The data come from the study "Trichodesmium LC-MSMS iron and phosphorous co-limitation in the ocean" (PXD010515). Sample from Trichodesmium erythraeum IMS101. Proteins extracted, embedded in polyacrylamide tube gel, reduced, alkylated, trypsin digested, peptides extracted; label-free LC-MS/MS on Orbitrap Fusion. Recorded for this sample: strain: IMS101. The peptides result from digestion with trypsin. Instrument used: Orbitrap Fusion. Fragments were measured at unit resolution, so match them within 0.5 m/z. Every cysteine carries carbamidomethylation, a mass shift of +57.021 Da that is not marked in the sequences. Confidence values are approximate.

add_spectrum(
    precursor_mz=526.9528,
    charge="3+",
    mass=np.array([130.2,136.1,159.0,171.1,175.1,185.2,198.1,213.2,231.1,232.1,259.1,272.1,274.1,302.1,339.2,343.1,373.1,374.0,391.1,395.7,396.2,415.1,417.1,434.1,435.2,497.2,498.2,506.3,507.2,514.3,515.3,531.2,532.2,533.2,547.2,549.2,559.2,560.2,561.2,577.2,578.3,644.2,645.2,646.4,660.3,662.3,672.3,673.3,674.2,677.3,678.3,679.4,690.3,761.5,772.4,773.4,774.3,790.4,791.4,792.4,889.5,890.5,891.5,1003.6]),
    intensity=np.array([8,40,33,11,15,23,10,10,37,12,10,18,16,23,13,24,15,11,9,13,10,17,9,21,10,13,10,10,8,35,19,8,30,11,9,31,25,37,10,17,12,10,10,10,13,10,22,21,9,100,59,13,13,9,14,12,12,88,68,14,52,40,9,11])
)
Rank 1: QFDWIVIYNRPK
Conf.: confident
Mass error: +0.7 ppm | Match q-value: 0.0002 | Source protein: Glycosyl transferase, group 1 (Tery_3818, Q10Y12) | Measured neutral mass: 1577.837 Da | Order taken from the database: Q1-D3, N9-K12
Peak assignments: {"514.3": "y4", "677.3": "y5", "339.2": "y5 2+", "790.4": "y6", "889.5": "y7", "391.1": "b3", "577.2": "b4", "690.3": "b5", "497.2": "y4-NH3", "660.3": "y5-NH3", "259.1": "b2-NH3", "373.1": "b3-H2O", "559.2": "b4-H2O", "560.2": "b4-NH3", "672.3": "b5-H2O", "549.2": "a4", "662.3": "a5", "395.7": "y6 2+ or b6 2+", "136.1": "immonium Y", "159.0": "immonium W", "561.2": "b4-NH3 13C"}